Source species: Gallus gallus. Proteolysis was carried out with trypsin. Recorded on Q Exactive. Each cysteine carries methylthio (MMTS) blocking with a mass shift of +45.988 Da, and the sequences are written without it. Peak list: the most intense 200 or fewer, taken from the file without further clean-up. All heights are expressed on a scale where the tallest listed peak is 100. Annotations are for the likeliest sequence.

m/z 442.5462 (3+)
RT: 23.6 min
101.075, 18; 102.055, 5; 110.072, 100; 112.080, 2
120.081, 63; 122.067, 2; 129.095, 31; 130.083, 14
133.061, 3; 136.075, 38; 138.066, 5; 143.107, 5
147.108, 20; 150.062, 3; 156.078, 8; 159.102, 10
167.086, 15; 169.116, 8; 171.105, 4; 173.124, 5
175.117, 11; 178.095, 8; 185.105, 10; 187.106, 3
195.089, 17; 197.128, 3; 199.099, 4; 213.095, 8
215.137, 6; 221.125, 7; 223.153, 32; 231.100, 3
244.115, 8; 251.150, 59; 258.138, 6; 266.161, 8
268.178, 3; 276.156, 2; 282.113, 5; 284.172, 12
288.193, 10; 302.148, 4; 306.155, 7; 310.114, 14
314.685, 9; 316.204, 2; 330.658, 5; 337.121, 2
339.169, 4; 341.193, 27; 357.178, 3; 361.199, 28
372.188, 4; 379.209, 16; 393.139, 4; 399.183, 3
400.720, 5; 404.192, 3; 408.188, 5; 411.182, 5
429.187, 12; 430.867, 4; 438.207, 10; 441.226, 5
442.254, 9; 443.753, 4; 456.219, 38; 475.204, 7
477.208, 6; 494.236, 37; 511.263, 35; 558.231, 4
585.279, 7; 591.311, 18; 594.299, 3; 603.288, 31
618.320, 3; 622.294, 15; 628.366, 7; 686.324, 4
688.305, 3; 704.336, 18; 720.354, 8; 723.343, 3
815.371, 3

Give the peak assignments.
y_2 +HK (284.172); y_3 +G (341.193); y_4 +D (456.219); y_5 +F (603.288); y_5^2 (302.148); y_6 +T (704.336); b_2 +HL (251.150); b_3 +Q (379.209); b_4 +D (494.236); b_5 +Q (622.294); b_6 +T (723.343); y_2-H2O (266.161); y_4-H2O (438.207); y_5-H2O (585.279); y_6-H2O (686.324); y_7-NH3 (815.371); y_7-NH3^2 (408.188); b_3-H2O (361.199); b_4-NH3 (477.208); a_2 (223.153); a_5 (594.299); GH internal (195.089); DGH internal (310.114); LQD internal (357.178); Imm-H (110.072); Imm-F (120.081)

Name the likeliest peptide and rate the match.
{"HLQDQTFDGHK": "99%"}

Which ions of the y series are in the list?
y2, y3, y4, y5 and y6.